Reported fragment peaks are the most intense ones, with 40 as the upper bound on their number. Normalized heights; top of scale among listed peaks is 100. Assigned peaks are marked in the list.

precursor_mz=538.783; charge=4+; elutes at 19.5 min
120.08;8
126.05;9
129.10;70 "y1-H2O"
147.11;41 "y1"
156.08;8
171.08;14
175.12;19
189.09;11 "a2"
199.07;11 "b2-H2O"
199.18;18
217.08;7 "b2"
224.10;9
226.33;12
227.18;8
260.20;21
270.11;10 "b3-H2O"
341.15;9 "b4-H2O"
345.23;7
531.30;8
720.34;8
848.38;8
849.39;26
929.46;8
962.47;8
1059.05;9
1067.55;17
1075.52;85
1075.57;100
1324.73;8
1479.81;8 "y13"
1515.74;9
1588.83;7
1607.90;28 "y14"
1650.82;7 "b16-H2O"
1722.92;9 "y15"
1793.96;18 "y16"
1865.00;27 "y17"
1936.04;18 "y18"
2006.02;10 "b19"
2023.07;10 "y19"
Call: ESAAADKRPTVRPSSDVTHK
ID confidence: 0.90
Mods: none | Elemental formula: C89H150N30O32 | Theoretical neutral mass: 2151.1032 Da | Matched intensity: 40% | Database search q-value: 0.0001 | Neutral mass: 2151.103 Da

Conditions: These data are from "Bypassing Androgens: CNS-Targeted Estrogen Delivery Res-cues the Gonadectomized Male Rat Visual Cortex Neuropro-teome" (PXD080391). Biological source: Rattus norvegicus. Experimental condition: strain: Brown Norway; material: visual cortex. The sample was digested using trypsin. The experiment used Orbitrap Exploris 480 as its mass spectrometer.